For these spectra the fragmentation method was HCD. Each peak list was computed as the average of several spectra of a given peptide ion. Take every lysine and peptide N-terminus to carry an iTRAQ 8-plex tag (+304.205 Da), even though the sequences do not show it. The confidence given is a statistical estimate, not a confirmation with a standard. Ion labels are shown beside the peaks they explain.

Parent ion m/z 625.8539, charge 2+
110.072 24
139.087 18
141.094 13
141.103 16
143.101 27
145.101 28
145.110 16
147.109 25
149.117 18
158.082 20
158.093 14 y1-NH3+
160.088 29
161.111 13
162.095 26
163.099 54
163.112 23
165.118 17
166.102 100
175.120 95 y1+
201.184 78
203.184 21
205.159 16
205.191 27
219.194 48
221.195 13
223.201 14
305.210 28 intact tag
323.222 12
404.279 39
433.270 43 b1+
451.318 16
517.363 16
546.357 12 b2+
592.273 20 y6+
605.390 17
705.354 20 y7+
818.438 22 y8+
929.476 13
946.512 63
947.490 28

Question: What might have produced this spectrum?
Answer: QLLGASSDR
Chance of being right: 99%
Other candidates: none